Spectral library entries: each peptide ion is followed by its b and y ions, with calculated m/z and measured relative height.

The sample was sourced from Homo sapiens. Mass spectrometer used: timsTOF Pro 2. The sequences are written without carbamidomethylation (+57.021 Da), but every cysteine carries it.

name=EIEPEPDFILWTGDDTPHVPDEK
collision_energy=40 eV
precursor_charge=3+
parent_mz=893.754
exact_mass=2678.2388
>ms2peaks
147.113 655 [y(1)]; 243.134 503 [b(2)]; 276.155 540 [y(2)]; 372.177 237 [b(3)]; 411.211 611 [y(7)(2+)]; 488.235 1000 [y(4)]; 587.304 353 [y(5)]; 605.273 223 [y(11)(2+)]; 695.325 784 [b(6)]; 724.362 410 [y(6)];
821.415 94 [y(7)]; 922.463 353 [y(8)]; 957.420 360 [b(8)]; 1037.490 288 [y(9)]; 1152.517 425 [y(10)]; 1209.538 65 [y(11)]; 1310.586 403 [y(12)]; 1496.665 158 [y(13)]; 1609.749 65 [y(14)]
END

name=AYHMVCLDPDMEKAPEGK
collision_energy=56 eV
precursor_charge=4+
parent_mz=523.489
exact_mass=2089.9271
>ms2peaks
204.134 458 [y(2)]; 235.108 351 [b(2)]; 333.177 195 [y(3)]; 372.167 1000 [b(3)]; 430.230 600 [y(4)]; 438.199 49 [b(7)(2+)]; 501.267 366 [y(5)]; 503.207 429 [b(4)]; 602.276 224 [b(5)]; 629.362 239 [y(6)];
665.321 234 [y(12)(2+)]; 758.404 473 [y(7)]; 762.306 127 [b(6)]; 889.445 171 [y(8)]; 1004.472 137 [y(9)]; 1101.525 171 [y(10)]
END

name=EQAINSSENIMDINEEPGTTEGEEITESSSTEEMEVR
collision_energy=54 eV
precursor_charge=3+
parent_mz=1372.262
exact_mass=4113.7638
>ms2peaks
175.119 1000 [y(1)]; 329.146 376 [b(3)]; 403.230 532 [y(3)]; 534.270 170 [y(4)]; 643.305 518 [b(6)]; 663.313 503 [y(5)]; 730.337 433 [b(7)]; 792.356 1000 [y(6)]; 893.403 262 [y(7)]; 973.422 411 [b(9)];
980.435 333 [y(8)]; 1021.939 411 [y(18)(2+)]; 1067.467 170 [y(9)]; 1086.506 369 [b(10)]; 1149.500 553 [y(21)(2+)]; 1154.499 631 [y(10)]; 1217.547 177 [b(11)]; 1278.542 454 [y(23)(2+)]; 1283.542 759 [y(11)]; 1332.574 227 [b(12)];
1384.590 354 [y(12)]; 1445.658 142 [b(13)]; 1497.674 447 [y(13)]; 1626.716 383 [y(14)]; 1628.703 433 [y(29)(2+)]; 1736.740 71 [y(31)(2+)]; 1755.759 213 [y(15)]; 1812.780 170 [y(16)]; 1941.823 184 [y(17)]
END

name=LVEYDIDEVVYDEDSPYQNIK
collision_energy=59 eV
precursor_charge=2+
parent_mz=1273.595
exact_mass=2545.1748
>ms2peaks
147.113 424 [y(1)]; 342.202 1000 [b(3)]; 374.240 537 [y(3)]; 502.298 543 [y(4)]; 505.266 397 [b(4)]; 620.293 344 [b(5)]; 665.362 457 [y(5)]; 733.377 271 [b(6)]; 762.414 874 [y(6)]; 848.404 172 [b(7)];
849.446 292 [y(7)]; 964.473 643 [y(8)]; 977.446 358 [b(8)]; 1076.515 132 [b(9)]; 1093.516 278 [y(9)]; 1208.543 99 [y(10)]; 1371.606 311 [y(11)]; 1453.673 292 [b(12)]; 1470.675 166 [y(12)]; 1569.743 318 [y(13)];
1698.786 238 [y(14)]; 1813.813 271 [y(15)]; 1926.897 73 [y(16)]
END

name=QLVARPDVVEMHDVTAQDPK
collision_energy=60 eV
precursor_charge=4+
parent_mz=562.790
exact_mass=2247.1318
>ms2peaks
242.150 169 [b(2)]; 244.166 1000 [y(2)]; 359.193 320 [y(3)]; 487.251 151 [y(4)]; 554.311 176 [b(10)(2+)]; 558.288 229 [y(5)]; 659.336 194 [y(6)]; 665.409 110 [b(6)]; 780.436 166 [b(7)]; 792.372 172 [y(14)(2+)];
873.431 144 [y(8)]; 879.505 85 [b(8)]; 881.451 94 [b(16)(2+)]; 978.573 34 [b(9)]; 1010.490 248 [y(9)]; 1107.616 157 [b(10)]; 1238.656 28 [b(11)]
END

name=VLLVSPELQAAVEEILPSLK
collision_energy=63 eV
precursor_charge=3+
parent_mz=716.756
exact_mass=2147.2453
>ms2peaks
213.160 1000 [b(2)]; 444.282 920 [y(4)]; 557.366 364 [y(5)]; 670.450 500 [y(6)]; 851.524 273 [b(8)]; 928.535 716 [y(8)]; 1027.603 523 [y(9)]; 1050.619 557 [b(10)]; 1169.678 250 [y(11)]
END

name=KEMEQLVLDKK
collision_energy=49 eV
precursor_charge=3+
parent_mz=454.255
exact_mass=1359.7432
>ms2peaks
258.145 943 [b(2)]; 275.208 1000 [y(2)]; 389.185 495 [b(3)]; 390.235 695 [y(3)]; 503.319 867 [y(4)]; 518.228 676 [b(4)]; 602.387 438 [y(5)]; 646.286 657 [b(5)]; 715.471 314 [y(6)]; 759.371 286 [b(6)]
END

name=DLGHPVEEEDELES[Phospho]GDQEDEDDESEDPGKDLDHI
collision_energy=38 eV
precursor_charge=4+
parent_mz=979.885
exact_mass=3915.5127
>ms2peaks
229.118 202 [b(2)]; 269.161 206 [y(2)]; 384.188 199 [y(3)]; 423.199 254 [b(4)]; 447.738 237 [y(8)(2+)]; 497.272 230 [y(4)]; 503.727 251 [b(9)(2+)]; 505.251 206 [y(9)(2+)]; 520.251 300 [b(5)]; 561.241 282 [b(10)(2+)];
569.772 237 [y(10)(2+)]; 612.299 213 [y(5)]; 613.288 383 [y(11)(2+)]; 619.320 390 [b(6)]; 677.810 254 [y(12)(2+)]; 735.323 139 [y(13)(2+)]; 740.394 125 [y(6)]; 748.362 261 [b(7)]; 792.837 233 [y(14)(2+)]; 797.415 345 [y(7)];
830.325 143 [b(14)(2+)]; 857.358 209 [y(15)(2+)]; 877.405 397 [b(8)]; 894.468 1000 [y(8)]; 914.871 167 [y(16)(2+)]; 979.393 153 [y(17)(2+)]; 980.378 108 [b(17)(2+)]; 1006.448 70 [b(9)]; 1009.495 223 [y(9)]; 1043.422 70 [y(18)(2+)];
1044.900 219 [b(18)(2+)]; 1100.935 436 [y(19)(2+)]; 1102.413 226 [b(19)(2+)]; 1121.475 240 [b(10)]; 1138.537 164 [y(10)]; 1225.570 202 [y(11)]; 1250.517 488 [b(11)]; 1354.612 150 [y(12)]; 1363.601 275 [b(12)]; 1469.639 101 [y(13)];
1492.644 38 [b(13)]; 1584.666 84 [y(14)]; 1713.709 105 [y(15)]; 1716.664 77 [b(15)]; 1828.736 237 [y(16)]; 1831.691 35 [b(16)]; 1957.778 87 [y(17)]; 1959.749 73 [b(17)]
END

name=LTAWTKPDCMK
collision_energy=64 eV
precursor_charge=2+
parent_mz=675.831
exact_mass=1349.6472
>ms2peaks
215.139 150 [b(2)]; 278.153 142 [y(2)]; 286.176 216 [b(3)]; 438.184 229 [y(3)]; 553.211 146 [y(4)]; 650.264 1000 [y(5)]; 701.398 51 [b(6)]; 778.359 237 [y(6)]; 879.406 161 [y(7)]; 1065.486 119 [y(8)];
1073.508 49 [b(9)]; 1136.523 131 [y(9)]; 1237.570 87 [y(10)]
END

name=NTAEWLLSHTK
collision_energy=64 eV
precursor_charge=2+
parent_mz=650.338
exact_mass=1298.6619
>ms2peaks
216.098 559 [b(2)]; 248.160 563 [y(2)]; 287.135 420 [b(3)]; 385.219 471 [y(3)]; 416.178 248 [b(4)]; 472.251 790 [y(4)]; 585.336 597 [y(5)]; 602.257 252 [b(5)]; 698.420 819 [y(6)]; 715.341 256 [b(6)];
884.499 1000 [y(7)]; 1013.541 386 [y(8)]; 1084.579 185 [y(9)]; 1185.626 202 [y(10)]
END

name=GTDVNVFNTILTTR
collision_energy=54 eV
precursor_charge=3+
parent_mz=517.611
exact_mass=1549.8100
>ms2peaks
175.119 559 [y(1)]; 189.111 538 [y(3)(2+)]; 274.103 848 [b(3)]; 276.167 303 [y(2)]; 373.172 545 [b(4)]; 377.214 469 [y(3)]; 487.215 172 [b(5)]; 490.298 1000 [y(4)]; 586.283 241 [b(6)]; 603.382 786 [y(5)];
704.430 559 [y(6)]; 818.473 414 [y(7)]; 965.541 400 [y(8)]; 1064.610 62 [y(9)]; 1178.653 400 [y(10)]
END

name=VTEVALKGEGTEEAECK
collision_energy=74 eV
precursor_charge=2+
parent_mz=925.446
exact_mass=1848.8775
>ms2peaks
201.123 291 [b(2)]; 307.143 627 [y(2)]; 330.166 1000 [b(3)]; 429.234 490 [b(4)]; 436.186 363 [y(3)]; 500.271 405 [b(5)]; 507.223 493 [y(4)]; 613.356 203 [b(6)]; 636.266 190 [y(5)]; 741.451 144 [b(7)];
765.308 163 [y(6)]; 798.472 173 [b(8)]; 866.356 261 [y(7)]; 923.378 252 [y(8)]; 927.515 141 [b(9)]; 984.536 150 [b(10)]; 1052.420 137 [y(9)]; 1085.584 124 [b(11)]; 1109.442 781 [y(10)]; 1214.626 111 [b(12)];
1237.536 461 [y(11)]; 1343.669 114 [b(13)]; 1350.621 206 [y(12)]; 1414.706 150 [b(14)]; 1421.658 72 [y(13)]; 1520.726 180 [y(14)]; 1543.749 183 [b(15)]; 1649.769 160 [y(15)]; 1703.779 114 [b(16)]
END

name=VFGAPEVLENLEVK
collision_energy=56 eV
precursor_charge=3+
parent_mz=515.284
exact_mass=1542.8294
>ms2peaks
246.181 1000 [y(2)]; 247.144 566 [b(2)]; 304.166 245 [b(3)]; 375.224 425 [y(3)]; 488.308 434 [y(4)]; 602.351 509 [y(5)]; 731.393 85 [y(6)]; 844.477 255 [y(7)]
END